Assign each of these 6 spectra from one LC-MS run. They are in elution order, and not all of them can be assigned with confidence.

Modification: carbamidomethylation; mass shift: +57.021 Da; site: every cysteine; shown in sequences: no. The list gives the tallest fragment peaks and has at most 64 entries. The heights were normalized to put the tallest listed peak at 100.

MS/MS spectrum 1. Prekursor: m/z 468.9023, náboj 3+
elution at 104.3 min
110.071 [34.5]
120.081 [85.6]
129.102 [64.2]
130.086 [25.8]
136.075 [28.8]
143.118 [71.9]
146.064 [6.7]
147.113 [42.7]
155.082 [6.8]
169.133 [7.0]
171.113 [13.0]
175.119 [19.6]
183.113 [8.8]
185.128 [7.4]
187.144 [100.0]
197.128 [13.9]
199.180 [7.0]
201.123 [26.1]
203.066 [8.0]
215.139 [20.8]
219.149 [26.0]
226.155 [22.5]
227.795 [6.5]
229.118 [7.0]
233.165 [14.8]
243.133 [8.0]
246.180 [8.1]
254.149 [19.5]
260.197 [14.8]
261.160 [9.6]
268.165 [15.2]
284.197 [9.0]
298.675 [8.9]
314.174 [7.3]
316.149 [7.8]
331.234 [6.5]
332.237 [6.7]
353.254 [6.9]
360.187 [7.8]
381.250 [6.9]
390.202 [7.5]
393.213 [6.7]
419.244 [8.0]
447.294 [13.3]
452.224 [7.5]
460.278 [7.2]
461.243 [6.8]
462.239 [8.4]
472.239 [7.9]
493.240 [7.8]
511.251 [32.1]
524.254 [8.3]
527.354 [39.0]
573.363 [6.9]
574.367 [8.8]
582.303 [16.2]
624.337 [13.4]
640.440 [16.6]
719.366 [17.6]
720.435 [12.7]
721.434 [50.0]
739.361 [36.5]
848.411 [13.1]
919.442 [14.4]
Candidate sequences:
1. GISDLAQ(+0.98)HYLMR (0.95)
Formula: C61H97N17O19S
Explained intensity: 21%
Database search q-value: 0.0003
Residues whose order the peaks leave open: G1-I2, S3-L5, L10-M11
Peak annotations:
110.071 [34.5] [H immonium]
120.081 [85.6] [?]
129.102 [64.2] [?]
130.086 [25.8] [?]
136.075 [28.8] [Y immonium]
143.118 [71.9] [a2]
146.064 [6.7] [?]
147.113 [42.7] [?]
155.082 [6.8] [?]
169.133 [7.0] [?]
171.113 [13.0] [b2]
175.119 [19.6] [y1]
183.113 [8.8] [?]
185.128 [7.4] [?]
187.144 [100.0] [?]
197.128 [13.9] [?]
199.180 [7.0] [?]
201.123 [26.1] [?]
203.066 [8.0] [?]
215.139 [20.8] [?]
219.149 [26.0] [?]
226.155 [22.5] [?]
227.795 [6.5] [?]
229.118 [7.0] [?]
233.165 [14.8] [?]
243.133 [8.0] [?]
246.180 [8.1] [?]
254.149 [19.5] [?]
260.197 [14.8] [?]
261.160 [9.6] [?]
268.165 [15.2] [?]
284.197 [9.0] [?]
298.675 [8.9] [?]
314.174 [7.3] [?]
316.149 [7.8] [int. ISD]
331.234 [6.5] [?]
332.237 [6.7] [?]
353.254 [6.9] [?]
360.187 [7.8] [y5++]
381.250 [6.9] [?]
390.202 [7.5] [?]
393.213 [6.7] [?]
419.244 [8.0] [y3]
447.294 [13.3] [?]
452.224 [7.5] [?]
460.278 [7.2] [?]
461.243 [6.8] [?]
462.239 [8.4] [?]
472.239 [7.9] [?]
493.240 [7.8] [?]
511.251 [32.1] [?]
524.254 [8.3] [?]
527.354 [39.0] [?]
573.363 [6.9] [?]
574.367 [8.8] [?]
582.303 [16.2] [y4]
624.337 [13.4] [?]
640.440 [16.6] [?]
719.366 [17.6] [y5]
720.435 [12.7] [?]
721.434 [50.0] [?]
739.361 [36.5] [?]
848.411 [13.1] [y6]
919.442 [14.4] [y7]

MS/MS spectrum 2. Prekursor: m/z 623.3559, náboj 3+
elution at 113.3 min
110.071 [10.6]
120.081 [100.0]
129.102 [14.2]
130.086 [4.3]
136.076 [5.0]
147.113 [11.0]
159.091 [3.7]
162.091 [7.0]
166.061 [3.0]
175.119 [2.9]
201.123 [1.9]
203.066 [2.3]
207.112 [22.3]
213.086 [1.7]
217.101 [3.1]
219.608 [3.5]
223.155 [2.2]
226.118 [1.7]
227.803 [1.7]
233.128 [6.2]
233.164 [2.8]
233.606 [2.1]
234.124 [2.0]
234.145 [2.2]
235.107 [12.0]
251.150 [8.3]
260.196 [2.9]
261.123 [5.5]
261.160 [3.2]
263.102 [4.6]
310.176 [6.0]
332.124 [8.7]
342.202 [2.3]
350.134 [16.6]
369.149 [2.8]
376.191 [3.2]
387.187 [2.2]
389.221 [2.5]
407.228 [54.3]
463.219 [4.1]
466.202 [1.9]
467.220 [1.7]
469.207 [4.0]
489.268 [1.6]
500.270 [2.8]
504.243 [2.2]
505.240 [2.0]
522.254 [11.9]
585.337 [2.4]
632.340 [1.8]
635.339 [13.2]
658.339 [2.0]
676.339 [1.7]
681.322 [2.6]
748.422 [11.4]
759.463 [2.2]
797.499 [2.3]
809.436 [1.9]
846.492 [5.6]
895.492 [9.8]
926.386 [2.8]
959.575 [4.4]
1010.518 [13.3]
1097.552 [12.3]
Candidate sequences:
1. LHSEVDKVLSGLEILSK isolated at M+1 (0.90)
Formula: C83H143N21O27
Explained intensity: 15%
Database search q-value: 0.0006
Residues whose order the peaks leave open: L1-H2, S3-E4, V5-D6, K7-V8, G11-L15
Peak annotations:
110.071 [10.6] [H immonium]
120.081 [100.0] [?]
129.102 [14.2] [y1-H2O]
130.086 [4.3] [y1-NH3]
136.076 [5.0] [?]
147.113 [11.0] [y1]
159.091 [3.7] [?]
162.091 [7.0] [?]
166.061 [3.0] [?]
175.119 [2.9] [?]
201.123 [1.9] [?]
203.066 [2.3] [?]
207.112 [22.3] [?]
213.086 [1.7] [?]
217.101 [3.1] [?]
219.608 [3.5] [?]
223.155 [2.2] [a2]
226.118 [1.7] [?]
227.803 [1.7] [?]
233.128 [6.2] [?]
233.164 [2.8] [?]
233.606 [2.1] [?]
234.124 [2.0] [?]
234.145 [2.2] [y2]
235.107 [12.0] [?]
251.150 [8.3] [b2]
260.196 [2.9] [?]
261.123 [5.5] [?]
261.160 [3.2] [?]
263.102 [4.6] [?]
310.176 [6.0] [?]
332.124 [8.7] [?]
342.202 [2.3] [?]
350.134 [16.6] [?]
369.149 [2.8] [?]
376.191 [3.2] [?]
387.187 [2.2] [?]
389.221 [2.5] [?]
407.228 [54.3] [?]
463.219 [4.1] [?]
466.202 [1.9] [?]
467.220 [1.7] [b4]
469.207 [4.0] [?]
489.268 [1.6] [?]
500.270 [2.8] [?]
504.243 [2.2] [?]
505.240 [2.0] [?]
522.254 [11.9] [?]
585.337 [2.4] [?]
632.340 [1.8] [?]
635.339 [13.2] [?]
658.339 [2.0] [?]
676.339 [1.7] [?]
681.322 [2.6] [b6]
748.422 [11.4] [?]
759.463 [2.2] [y7]
797.499 [2.3] [?]
809.436 [1.9] [?]
846.492 [5.6] [y8]
895.492 [9.8] [?]
926.386 [2.8] [?]
959.575 [4.4] [y9]
1010.518 [13.3] [?]
1097.552 [12.3] [?]

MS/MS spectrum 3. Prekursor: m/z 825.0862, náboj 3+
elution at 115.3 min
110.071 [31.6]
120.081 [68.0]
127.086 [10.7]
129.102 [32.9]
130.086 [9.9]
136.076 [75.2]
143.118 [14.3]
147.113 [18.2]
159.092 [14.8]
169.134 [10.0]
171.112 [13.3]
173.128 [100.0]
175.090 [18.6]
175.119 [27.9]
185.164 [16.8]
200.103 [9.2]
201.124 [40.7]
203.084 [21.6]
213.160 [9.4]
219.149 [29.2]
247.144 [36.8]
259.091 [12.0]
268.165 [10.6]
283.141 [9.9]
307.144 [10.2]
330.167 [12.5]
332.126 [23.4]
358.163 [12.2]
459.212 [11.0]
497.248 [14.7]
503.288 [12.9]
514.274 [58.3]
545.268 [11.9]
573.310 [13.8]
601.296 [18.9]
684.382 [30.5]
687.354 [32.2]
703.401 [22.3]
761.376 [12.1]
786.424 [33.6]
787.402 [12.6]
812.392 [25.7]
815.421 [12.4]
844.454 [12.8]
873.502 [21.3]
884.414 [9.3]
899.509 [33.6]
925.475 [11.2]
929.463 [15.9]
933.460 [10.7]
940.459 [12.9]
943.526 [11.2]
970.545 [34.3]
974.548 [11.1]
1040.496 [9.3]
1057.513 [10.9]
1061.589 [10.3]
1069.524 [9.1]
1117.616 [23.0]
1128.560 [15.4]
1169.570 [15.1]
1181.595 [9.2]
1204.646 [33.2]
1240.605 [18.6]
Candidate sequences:
1. TVEEVLGHFGVN(+0.98)ESTGLSLEQVK (0.85)
2. TVEEVLGHFGVNESTGLSLEQVK isolated at M+1 (0.05)
The 1 Da shift has two readings: isotope or deamidation.
Formula: C108H173N27O39
Explained intensity: 33%
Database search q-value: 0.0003
Residues whose order the peaks leave open: T1-V2, V5-G10, V11-E13, G16-L17, E20-V22
Peak annotations (top candidate):
110.071 [31.6] [H immonium]
120.081 [68.0] [F immonium]
127.086 [10.7] [?]
129.102 [32.9] [y1-H2O]
130.086 [9.9] [y1-NH3]
136.076 [75.2] [?]
143.118 [14.3] [?]
147.113 [18.2] [y1]
159.092 [14.8] [?]
169.134 [10.0] [?]
171.112 [13.3] [?]
173.128 [100.0] [a2]
175.090 [18.6] [?]
175.119 [27.9] [?]
185.164 [16.8] [?]
200.103 [9.2] [?]
201.124 [40.7] [b2]
203.084 [21.6] [?]
213.160 [9.4] [?]
219.149 [29.2] [?]
247.144 [36.8] [?]
259.091 [12.0] [?]
268.165 [10.6] [?]
283.141 [9.9] [?]
307.144 [10.2] [?]
330.167 [12.5] [b3]
332.126 [23.4] [?]
358.163 [12.2] [int. VEE]
459.212 [11.0] [b4]
497.248 [14.7] [?]
503.288 [12.9] [y4]
514.274 [58.3] [?]
545.268 [11.9] [?]
573.310 [13.8] [?]
601.296 [18.9] [?]
684.382 [30.5] [?]
687.354 [32.2] [?]
703.401 [22.3] [y6]
761.376 [12.1] [?]
786.424 [33.6] [?]
787.402 [12.6] [?]
812.392 [25.7] [?]
815.421 [12.4] [?]
844.454 [12.8] [?]
873.502 [21.3] [y8]
884.414 [9.3] [?]
899.509 [33.6] [?]
925.475 [11.2] [?]
929.463 [15.9] [b18++]
933.460 [10.7] [?]
940.459 [12.9] [?]
943.526 [11.2] [?]
970.545 [34.3] [?]
974.548 [11.1] [y9]
1040.496 [9.3] [?]
1057.513 [10.9] [?]
1061.589 [10.3] [y10]
1069.524 [9.1] [b10]
1117.616 [23.0] [?]
1128.560 [15.4] [y21-NH3++]
1169.570 [15.1] [?]
1181.595 [9.2] [?]
1204.646 [33.2] [?]
1240.605 [18.6] [?]

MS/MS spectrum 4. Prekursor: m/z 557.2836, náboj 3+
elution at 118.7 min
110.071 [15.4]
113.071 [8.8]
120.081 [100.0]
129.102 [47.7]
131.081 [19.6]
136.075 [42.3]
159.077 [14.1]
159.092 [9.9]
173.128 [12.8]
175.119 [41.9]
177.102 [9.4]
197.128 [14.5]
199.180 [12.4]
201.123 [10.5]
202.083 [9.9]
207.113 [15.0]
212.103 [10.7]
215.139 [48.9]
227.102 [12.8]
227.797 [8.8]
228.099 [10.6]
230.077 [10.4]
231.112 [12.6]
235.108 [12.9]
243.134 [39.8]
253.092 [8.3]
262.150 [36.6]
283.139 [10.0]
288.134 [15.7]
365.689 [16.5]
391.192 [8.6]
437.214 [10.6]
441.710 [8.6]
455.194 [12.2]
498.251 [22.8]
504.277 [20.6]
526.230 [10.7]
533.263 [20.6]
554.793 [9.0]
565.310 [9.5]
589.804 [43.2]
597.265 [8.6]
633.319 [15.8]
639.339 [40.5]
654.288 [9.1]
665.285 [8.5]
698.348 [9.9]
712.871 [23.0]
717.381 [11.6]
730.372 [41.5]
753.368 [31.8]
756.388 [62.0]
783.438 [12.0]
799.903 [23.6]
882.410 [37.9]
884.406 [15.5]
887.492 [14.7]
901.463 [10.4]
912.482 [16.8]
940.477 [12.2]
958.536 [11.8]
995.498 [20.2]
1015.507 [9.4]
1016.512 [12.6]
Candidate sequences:
1. ASSFVLALEPELESR with a sodium ion in place of a proton (+21.982 Da); the site is not settled (0.90)
Peak annotations:
110.071 [15.4] [?]
113.071 [8.8] [?]
120.081 [100.0] [F immonium]
129.102 [47.7] [?]
131.081 [19.6] [a2]
136.075 [42.3] [?]
159.077 [14.1] [b2]
159.092 [9.9] [?]
173.128 [12.8] [?]
175.119 [41.9] [y1]
177.102 [9.4] [?]
197.128 [14.5] [?]
199.180 [12.4] [?]
201.123 [10.5] [?]
202.083 [9.9] [?]
207.113 [15.0] [int. SF-CO]
212.103 [10.7] [?]
215.139 [48.9] [int. EL-CO]
227.102 [12.8] [int. PE]
227.797 [8.8] [?]
228.099 [10.6] [b3-H2O]
230.077 [10.4] [?]
231.112 [12.6] [?]
235.108 [12.9] [int. SF]
243.134 [39.8] [int. EL]
253.092 [8.3] [?]
262.150 [36.6] [y2]
283.139 [10.0] [?]
288.134 [15.7] [?]
365.689 [16.5] [y6++]
391.192 [8.6] [y3]
437.214 [10.6] [?]
441.710 [8.6] [?]
455.194 [12.2] [?]
498.251 [22.8] [?]
504.277 [20.6] [y4]
526.230 [10.7] [?]
533.263 [20.6] [y9++]
554.793 [9.0] [?]
565.310 [9.5] [?]
589.804 [43.2] [y10++]
597.265 [8.6] [?]
633.319 [15.8] [y5]
639.339 [40.5] [y11++]
654.288 [9.1] [?]
665.285 [8.5] [?]
698.348 [9.9] [?]
712.871 [23.0] [y12++]
717.381 [11.6] [?]
730.372 [41.5] [y6]
753.368 [31.8] [?]
756.388 [62.0] [y13++]
783.438 [12.0] [?]
799.903 [23.6] [y14++]
882.410 [37.9] [?]
884.406 [15.5] [?]
887.492 [14.7] [?]
901.463 [10.4] [?]
912.482 [16.8] [a9]
940.477 [12.2] [b9]
958.536 [11.8] [?]
995.498 [20.2] [?]
1015.507 [9.4] [?]
1016.512 [12.6] [?]

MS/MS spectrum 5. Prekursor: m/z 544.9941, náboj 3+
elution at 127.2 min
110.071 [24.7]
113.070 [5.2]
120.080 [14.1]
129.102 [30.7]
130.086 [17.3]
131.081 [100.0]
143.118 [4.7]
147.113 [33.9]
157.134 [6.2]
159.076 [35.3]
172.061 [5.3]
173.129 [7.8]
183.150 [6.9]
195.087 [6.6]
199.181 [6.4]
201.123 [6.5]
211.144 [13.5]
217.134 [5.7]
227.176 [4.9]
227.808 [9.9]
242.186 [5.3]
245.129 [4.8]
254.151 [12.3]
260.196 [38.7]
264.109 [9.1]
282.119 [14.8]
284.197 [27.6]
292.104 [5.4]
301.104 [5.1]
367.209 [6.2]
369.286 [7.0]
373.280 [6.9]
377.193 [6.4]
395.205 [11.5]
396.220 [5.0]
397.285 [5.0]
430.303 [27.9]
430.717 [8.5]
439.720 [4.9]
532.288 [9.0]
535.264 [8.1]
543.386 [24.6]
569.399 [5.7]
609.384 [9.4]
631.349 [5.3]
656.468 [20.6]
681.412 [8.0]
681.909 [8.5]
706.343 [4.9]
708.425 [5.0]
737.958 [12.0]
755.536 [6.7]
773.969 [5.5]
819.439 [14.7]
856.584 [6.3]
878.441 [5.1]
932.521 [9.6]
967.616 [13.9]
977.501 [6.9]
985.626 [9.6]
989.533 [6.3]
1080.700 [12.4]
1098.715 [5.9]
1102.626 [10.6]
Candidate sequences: no peptide assigned

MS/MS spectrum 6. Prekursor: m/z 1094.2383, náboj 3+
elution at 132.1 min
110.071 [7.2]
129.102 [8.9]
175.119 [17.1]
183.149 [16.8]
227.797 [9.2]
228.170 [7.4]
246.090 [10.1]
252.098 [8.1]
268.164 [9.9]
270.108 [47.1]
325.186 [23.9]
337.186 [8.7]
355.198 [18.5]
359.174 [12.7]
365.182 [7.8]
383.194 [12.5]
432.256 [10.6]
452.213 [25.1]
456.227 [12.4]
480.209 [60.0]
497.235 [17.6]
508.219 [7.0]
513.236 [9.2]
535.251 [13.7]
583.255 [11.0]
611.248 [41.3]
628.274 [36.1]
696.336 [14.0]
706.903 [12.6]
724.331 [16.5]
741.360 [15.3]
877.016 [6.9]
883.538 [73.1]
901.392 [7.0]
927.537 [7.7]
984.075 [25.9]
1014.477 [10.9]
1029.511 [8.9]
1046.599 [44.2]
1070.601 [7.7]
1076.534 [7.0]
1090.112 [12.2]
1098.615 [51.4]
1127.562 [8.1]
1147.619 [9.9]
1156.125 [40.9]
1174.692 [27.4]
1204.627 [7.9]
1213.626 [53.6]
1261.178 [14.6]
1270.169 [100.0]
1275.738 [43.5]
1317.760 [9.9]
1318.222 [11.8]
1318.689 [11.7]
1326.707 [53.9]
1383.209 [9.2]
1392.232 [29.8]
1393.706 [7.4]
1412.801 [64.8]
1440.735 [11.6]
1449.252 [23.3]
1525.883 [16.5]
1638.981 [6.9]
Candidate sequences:
1. DGPLNMILDDGGDLTNLIHTKYPQLLSGIR isolated at M+1 (0.99)
Formula: C144H235N39O46S
Explained intensity: 83%
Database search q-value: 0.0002
Residues whose order the peaks leave open: D1-P3, G11-D13, P23-L26, S27-I29
Peak annotations:
110.071 [7.2] [H immonium]
129.102 [8.9] [?]
175.119 [17.1] [y1]
183.149 [16.8] [?]
227.797 [9.2] [?]
228.170 [7.4] [?]
246.090 [10.1] [int. NM]
252.098 [8.1] [b3-H2O]
268.164 [9.9] [int. GPL]
270.108 [47.1] [b3]
325.186 [23.9] [int. PLN]
337.186 [8.7] [?]
355.198 [18.5] [a4]
359.174 [12.7] [int. LNM]
365.182 [7.8] [b4-H2O]
383.194 [12.5] [b4]
432.256 [10.6] [y4]
452.213 [25.1] [?]
456.227 [12.4] [int. PLNM]
480.209 [60.0] [b5-NH3]
497.235 [17.6] [b5]
508.219 [7.0] [?]
513.236 [9.2] [?]
535.251 [13.7] [?]
583.255 [11.0] [?]
611.248 [41.3] [b6-NH3]
628.274 [36.1] [b6]
696.336 [14.0] [?]
706.903 [12.6] [y12++]
724.331 [16.5] [b7-NH3]
741.360 [15.3] [b7]
877.016 [6.9] [y15++]
883.538 [73.1] [y8]
901.392 [7.0] [?]
927.537 [7.7] [y16++]
984.075 [25.9] [y17++]
1014.477 [10.9] [?]
1029.511 [8.9] [?]
1046.599 [44.2] [y9]
1070.601 [7.7] [?]
1076.534 [7.0] [?]
1090.112 [12.2] [?]
1098.615 [51.4] [y20++]
1127.562 [8.1] [?]
1147.619 [9.9] [y21-NH3++]
1156.125 [40.9] [y21++]
1174.692 [27.4] [y10]
1204.627 [7.9] [y22-H2O++]
1213.626 [53.6] [y22++]
1261.178 [14.6] [y23-H2O++]
1270.169 [100.0] [y23++]
1275.738 [43.5] [y11]
1317.760 [9.9] [?]
1318.222 [11.8] [y24-NH3++]
1318.689 [11.7] [?]
1326.707 [53.9] [y24++]
1383.209 [9.2] [?]
1392.232 [29.8] [y25++]
1393.706 [7.4] [?]
1412.801 [64.8] [y12]
1440.735 [11.6] [y26-NH3++]
1449.252 [23.3] [y26++]
1525.883 [16.5] [y13]
1638.981 [6.9] [y14]

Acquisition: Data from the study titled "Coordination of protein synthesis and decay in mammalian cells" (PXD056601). Sampled organism(s): Mus musculus. Protease: trypsin. Fragmentation was carried out by HCD, with Orbitrap Exploris 480 as the instrument.